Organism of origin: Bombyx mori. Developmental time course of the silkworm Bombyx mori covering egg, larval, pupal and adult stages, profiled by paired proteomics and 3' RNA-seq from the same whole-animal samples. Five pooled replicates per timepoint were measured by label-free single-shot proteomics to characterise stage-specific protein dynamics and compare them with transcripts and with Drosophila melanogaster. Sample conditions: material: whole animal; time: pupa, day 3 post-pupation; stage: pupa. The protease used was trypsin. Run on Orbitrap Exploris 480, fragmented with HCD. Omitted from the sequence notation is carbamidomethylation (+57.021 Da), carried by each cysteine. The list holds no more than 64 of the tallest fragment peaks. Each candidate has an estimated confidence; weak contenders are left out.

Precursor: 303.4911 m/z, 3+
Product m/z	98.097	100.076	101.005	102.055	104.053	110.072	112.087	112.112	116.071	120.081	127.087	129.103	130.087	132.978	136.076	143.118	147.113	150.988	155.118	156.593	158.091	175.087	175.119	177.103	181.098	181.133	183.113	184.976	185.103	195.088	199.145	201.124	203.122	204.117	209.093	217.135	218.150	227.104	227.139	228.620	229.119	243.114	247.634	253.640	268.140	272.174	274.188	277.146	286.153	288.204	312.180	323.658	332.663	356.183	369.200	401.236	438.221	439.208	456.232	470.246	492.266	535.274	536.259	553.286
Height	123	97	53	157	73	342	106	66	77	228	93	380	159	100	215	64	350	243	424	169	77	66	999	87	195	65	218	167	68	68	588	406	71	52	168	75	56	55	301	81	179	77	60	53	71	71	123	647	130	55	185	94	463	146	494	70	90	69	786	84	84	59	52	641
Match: [Delta:H(2)C(2)]-TVEPSGHR
ID confidence: high
Modifications: an acetaldehyde adduct on the N-terminus
Matched intensity: 62%
Cleavages seen: 6 of 7
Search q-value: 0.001
Neutral mass: 907.451 Da
Order taken from the database: T1-V2
Annotated peaks:
175.119 y1 +R
312.180 y2 +H
156.593 y2 2+
369.200 y3 +G
185.103 y3 2+
456.232 y4 +S
228.620 y4 2+
553.286 y5 +P
277.146 y5 2+
227.139 b2 +[Delta:H(2)C(2)]-TV
356.183 b3 +E
158.091 y1-NH3
438.221 y4-H2O
439.208 y4-NH3
535.274 y5-H2O
536.259 y5-NH3
268.140 y5-H2O 2+
332.663 y6-H2O 2+
100.076 a1
199.145 a2
195.088 internal-GH
201.124 internal-VE-CO
209.093 internal-EP-H2O
227.104 internal-EP
229.119 internal-VE
102.055 imm. E
110.072 imm. H
112.087 imm. R-NH3